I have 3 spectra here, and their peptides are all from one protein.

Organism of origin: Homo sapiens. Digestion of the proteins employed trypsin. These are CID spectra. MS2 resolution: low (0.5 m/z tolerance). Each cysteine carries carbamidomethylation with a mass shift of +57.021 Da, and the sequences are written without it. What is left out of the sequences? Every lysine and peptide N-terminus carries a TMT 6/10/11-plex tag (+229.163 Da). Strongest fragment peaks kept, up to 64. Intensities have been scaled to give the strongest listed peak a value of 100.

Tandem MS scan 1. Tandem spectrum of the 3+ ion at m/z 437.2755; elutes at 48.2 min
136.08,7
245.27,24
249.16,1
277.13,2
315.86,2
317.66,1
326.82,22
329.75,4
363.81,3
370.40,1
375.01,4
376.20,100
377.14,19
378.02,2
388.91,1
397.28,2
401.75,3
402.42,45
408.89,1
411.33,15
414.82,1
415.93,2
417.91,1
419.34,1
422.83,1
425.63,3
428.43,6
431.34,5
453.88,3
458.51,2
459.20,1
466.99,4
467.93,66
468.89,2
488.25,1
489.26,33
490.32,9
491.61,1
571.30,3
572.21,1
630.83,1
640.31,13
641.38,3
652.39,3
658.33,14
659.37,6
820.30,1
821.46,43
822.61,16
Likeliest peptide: LDLSYIK [almost certain]
Assignments:
* 376.20 = y1
* 467.93 = b6(2+)
* 402.42 = b5-H2O(2+)
* 821.46 = b5
* 489.26 = y2
* 245.27 = y2(2+)
* 326.82 = y3(2+)
* 377.14 = y1 M+1
* 822.61 = b5 M+1
* 411.33 = b5(2+)
* 658.33 = b4
* 640.31 = b4-H2O
* 490.32 = y2 M+1
* 136.08 = imm(Y)
* 659.37 = b4 M+1
* 431.34 = parent-H2O(3+)
* 329.75 = b4(2+)
* 571.30 = b3
* 641.38 = b4-H2O M+1
* 652.39 = y3
* 572.21 = b3 M+1

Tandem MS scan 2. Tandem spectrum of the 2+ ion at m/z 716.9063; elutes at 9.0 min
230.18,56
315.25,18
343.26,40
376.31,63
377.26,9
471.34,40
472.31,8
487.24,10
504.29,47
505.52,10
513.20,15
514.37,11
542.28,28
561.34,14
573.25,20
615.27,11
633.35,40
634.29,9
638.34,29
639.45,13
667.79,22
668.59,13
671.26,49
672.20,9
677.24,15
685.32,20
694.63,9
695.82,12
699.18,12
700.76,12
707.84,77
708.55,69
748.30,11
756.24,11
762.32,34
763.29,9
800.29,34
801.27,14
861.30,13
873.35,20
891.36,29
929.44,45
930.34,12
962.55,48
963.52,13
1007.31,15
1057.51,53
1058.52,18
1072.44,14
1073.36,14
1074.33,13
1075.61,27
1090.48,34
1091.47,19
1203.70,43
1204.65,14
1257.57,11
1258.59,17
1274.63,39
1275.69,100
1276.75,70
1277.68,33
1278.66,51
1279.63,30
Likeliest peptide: LQAEEEQK [almost certain]
Assignments:
* 707.84 = parent-H2O(2+)
* 376.31 = y1
* 1057.51 = b7
* 671.26 = b4
* 962.55 = y6
* 504.29 = y2
* 929.44 = b6
* 471.34 = b2
* 343.26 = b1
* 633.35 = y3
* 762.32 = y4
* 800.29 = b5
* 1090.48 = y7
* 891.36 = y5
* 542.28 = b3
* 873.35 = y5-H2O
* 1091.47 = y7 M+1
* 315.25 = a1
* 1058.52 = b7 M+1
* 1072.44 = y7-H2O
* 801.27 = b5 M+1
* 963.52 = y6 M+1
* 930.34 = b6 M+1
* 615.27 = y3-H2O
* 487.24 = y2-NH3
* 634.29 = y3 M+1
* 763.29 = y4 M+1
* 377.26 = y1 M+1
* 672.20 = b4 M+1
* 472.31 = b2 M+1

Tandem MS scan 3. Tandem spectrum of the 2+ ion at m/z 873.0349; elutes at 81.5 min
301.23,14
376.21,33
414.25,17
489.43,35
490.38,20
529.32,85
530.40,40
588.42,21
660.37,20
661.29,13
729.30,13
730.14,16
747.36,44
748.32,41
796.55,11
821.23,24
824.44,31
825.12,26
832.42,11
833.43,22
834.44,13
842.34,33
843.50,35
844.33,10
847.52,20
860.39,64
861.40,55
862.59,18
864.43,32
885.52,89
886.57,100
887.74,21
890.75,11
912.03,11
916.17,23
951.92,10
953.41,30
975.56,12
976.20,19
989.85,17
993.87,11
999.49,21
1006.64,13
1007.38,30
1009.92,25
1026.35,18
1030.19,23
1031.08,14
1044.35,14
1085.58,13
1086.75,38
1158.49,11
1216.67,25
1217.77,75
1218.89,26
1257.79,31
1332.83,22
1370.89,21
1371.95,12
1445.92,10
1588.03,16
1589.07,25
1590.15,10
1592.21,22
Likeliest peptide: ALDMSLPSLVLK [almost certain]
Assignments:
* 885.52 = y6
* 529.32 = b3
* 860.39 = b6
* 747.36 = b5
* 530.40 = b3 M+1
* 489.43 = y2
* 376.21 = y1
* 842.34 = b6-H2O
* 864.43 = parent-H2O(2+)
* 1216.67 = y9
* 588.42 = y3
* 660.37 = b4
* 414.25 = b2
* 301.23 = b1
* 1085.58 = y8
* 729.30 = b5-H2O
* 832.42 = a6

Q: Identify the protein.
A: Tyrosine-protein phosphatase non-receptor type 13 (PTPN13, Q12923).